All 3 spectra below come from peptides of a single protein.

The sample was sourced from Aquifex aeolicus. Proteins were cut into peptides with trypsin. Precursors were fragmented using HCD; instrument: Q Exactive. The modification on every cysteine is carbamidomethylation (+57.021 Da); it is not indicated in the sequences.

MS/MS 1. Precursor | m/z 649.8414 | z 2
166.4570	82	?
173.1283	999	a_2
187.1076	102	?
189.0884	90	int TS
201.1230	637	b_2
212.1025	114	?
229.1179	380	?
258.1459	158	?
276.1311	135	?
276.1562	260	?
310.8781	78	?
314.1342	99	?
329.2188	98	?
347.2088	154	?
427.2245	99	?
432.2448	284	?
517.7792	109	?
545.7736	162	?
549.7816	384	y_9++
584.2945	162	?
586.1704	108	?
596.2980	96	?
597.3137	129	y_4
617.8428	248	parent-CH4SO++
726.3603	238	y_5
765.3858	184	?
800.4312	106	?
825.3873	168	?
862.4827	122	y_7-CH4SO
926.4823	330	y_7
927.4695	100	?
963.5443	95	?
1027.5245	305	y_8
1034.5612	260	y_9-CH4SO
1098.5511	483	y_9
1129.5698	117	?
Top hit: TVATSIEM(+15.99)FRK (confidence 0.99)

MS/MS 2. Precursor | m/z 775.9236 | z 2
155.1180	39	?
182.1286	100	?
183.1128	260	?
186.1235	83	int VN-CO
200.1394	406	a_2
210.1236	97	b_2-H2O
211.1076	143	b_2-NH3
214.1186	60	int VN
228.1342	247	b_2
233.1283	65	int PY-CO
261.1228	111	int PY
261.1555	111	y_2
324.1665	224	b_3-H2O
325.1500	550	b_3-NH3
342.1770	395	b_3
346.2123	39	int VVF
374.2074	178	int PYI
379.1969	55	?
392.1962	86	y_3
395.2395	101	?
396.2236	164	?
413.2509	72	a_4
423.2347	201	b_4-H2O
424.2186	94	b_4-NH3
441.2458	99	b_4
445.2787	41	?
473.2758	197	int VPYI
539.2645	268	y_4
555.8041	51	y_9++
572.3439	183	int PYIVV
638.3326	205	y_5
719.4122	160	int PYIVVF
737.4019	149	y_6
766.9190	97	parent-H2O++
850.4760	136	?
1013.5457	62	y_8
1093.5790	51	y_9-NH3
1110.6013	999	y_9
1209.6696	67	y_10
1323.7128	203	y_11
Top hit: QVNVPYIVVFMNK (confidence 0.99)

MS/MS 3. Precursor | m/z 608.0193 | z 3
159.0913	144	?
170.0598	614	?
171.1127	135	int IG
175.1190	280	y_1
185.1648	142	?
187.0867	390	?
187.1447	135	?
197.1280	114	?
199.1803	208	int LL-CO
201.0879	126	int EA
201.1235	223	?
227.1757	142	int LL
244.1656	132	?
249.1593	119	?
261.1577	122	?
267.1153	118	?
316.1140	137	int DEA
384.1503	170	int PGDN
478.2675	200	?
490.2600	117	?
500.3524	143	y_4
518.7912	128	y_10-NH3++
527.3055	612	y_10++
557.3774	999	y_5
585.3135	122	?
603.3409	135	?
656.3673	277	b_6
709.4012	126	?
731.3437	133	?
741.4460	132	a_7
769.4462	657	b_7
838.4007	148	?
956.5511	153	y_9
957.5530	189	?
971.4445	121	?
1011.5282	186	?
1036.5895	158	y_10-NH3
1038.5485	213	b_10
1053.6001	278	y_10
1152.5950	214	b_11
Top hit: KVLDEALPGDNIGVLLR (confidence 0.99)

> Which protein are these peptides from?
Elongation factor Tu (tufA, O66429).

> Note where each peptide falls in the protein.
QVNVPYIVVFMNK (129-141), TVATSIEMFRK (264-274), KVLDEALPGDNIGVLLR (274-290).

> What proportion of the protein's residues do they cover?
10%, that is 40 of 405 residues.